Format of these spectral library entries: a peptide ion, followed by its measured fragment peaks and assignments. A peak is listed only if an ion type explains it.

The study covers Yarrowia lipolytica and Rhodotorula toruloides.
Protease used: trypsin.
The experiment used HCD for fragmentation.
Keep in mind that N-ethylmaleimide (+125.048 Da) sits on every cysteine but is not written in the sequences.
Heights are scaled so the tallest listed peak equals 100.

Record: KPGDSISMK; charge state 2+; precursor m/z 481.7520
129.102 46 y1-H2O
130.086 11 y1-NH3
147.113 21 y1
155.081 1 int(PG)
173.129 27 int(SI-CO)
201.124 5 int(SI)
208.145 2 b2-H2O
209.129 3 b2-NH3
226.155 5 b2
260.143 2 y2-H2O
270.109 9 int(PGD)
278.154 6 y2
357.142 5 int(PGDS)
365.187 12 y3
417.707 28 y8^2+
470.224 3 int(PGDSI)
472.750 15 prec-H2O^2+
473.242 23 prec-NH3^2+
478.269 3 y4
557.263 3 int(PGDSIS)
565.303 9 y5
598.321 5 b6
667.345 3 b7-H2O
680.328 3 y6
685.355 10 b7
737.354 23 y7
798.390 5 b8-H2O
816.397 15 b8
834.407 100 y8
Assignment confidence: confident

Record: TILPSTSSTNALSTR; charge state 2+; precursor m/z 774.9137
157.097 3 int(PS-CO)
167.081 1 int(PS-H2O)
175.118 1 y1
183.149 1 int(LP-CO)
185.092 5 int(PS)
187.144 34 a2
211.144 2 int(LP)
215.139 42 b2
268.129 3 int(PST-H2O)
276.166 1 y2
286.139 2 int(PST)
298.176 1 int(LPS)
328.224 7 b3
363.199 5 y3
373.173 1 int(PSTS)
476.282 3 y4
510.260 2 y10-H2O^2+
547.321 3 y5
602.302 7 y12-H2O^2+
602.792 1 y12-NH3^2+
611.307 73 y12^2+
658.844 2 y13-H2O^2+
661.365 4 y6
667.849 34 y13^2+
762.410 6 y7
849.441 10 y8
936.473 18 y9
1037.519 16 y10
1106.537 1 y11-H2O
1124.552 20 y11
1203.593 3 y12-H2O
1221.604 100 y12
1334.687 11 y13
Assignment confidence: confident

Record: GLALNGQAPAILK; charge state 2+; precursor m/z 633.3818
129.101 3 y1-H2O
130.085 3 y1-NH3
143.117 21 a2
147.112 9 y1
157.133 9 int(LA-CO)
169.097 1 int(AP)
171.112 25 b2
172.071 1 int(NG)
185.127 6 int(LA)
228.133 4 int(LN)
242.149 67 b3
260.196 18 y2
282.181 3 int(PAI)
285.155 3 int(LNG)
299.170 5 int(ALN)
300.130 2 int(NGQ)
327.238 10 a4
353.217 3 int(APAI)
355.233 8 b4
356.192 6 int(ALNG)
371.167 2 int(NGQA)
373.280 4 y3
395.265 2 int(PAIL)
413.214 2 int(LNGQ)
441.280 2 a5
444.320 1 y4
447.756 2 y9-NH3^2+
451.263 1 b5-H2O
452.250 6 b5-NH3
456.269 3 y9^2+
469.278 3 b5
504.297 3 y10-NH3^2+
509.273 4 b6-NH3
512.811 5 y10^2+
526.294 2 b6
539.815 5 y11-NH3^2+
541.370 36 y5
548.330 4 y11^2+
612.408 34 y6
624.376 8 prec-H2O^2+
624.869 3 prec-NH3^2+
637.327 3 b7-NH3
707.386 1 b8-H2O
708.368 5 b8-NH3
723.440 4 y7-NH3
725.390 2 b8
740.464 12 y7
780.461 3 y8-NH3
797.487 66 y8
894.503 14 y9-NH3
911.529 100 y9
1006.568 3 b11
1007.585 7 y10-NH3
1024.613 22 y10
1078.622 4 y11-NH3
1095.650 11 y11
Assignment confidence: confident

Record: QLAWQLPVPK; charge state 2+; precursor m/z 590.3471
129.102 14 y1-H2O
147.112 11 y1
159.091 26 immonium W
214.154 28 a2
224.138 9 b2-H2O
226.154 13 y2-H2O
242.148 17 b2
244.164 66 y2
313.188 15 b3
434.260 9 y7^2+
440.286 31 y4
482.236 14 b4-NH3
553.368 19 y5
581.342 100 prec-H2O^2+
610.300 10 b5-NH3
664.394 8 y6-NH3
681.429 36 y6
722.397 13 b6-H2O
723.385 13 b6-NH3
867.505 31 y7
918.509 17 b8-H2O
938.545 54 y8
Assignment confidence: confident

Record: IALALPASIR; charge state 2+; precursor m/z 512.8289
112.086 1 immonium R-NH3
157.133 18 a2
175.118 5 y1
183.149 1 int(LP-CO)
185.128 36 b2
211.143 3 int(LP)
256.165 10 int(ALA)
272.166 7 y5^2+
298.212 21 b3
328.707 7 y6^2+
341.255 7 a4
369.249 31 b4
420.770 4 y8^2+
446.268 2 y4
454.337 5 a5
482.334 5 b5
526.302 2 y5-NH3
543.325 100 y5
656.409 30 y6
727.446 44 y7
840.530 39 y8
911.568 16 y9
Assignment confidence: confident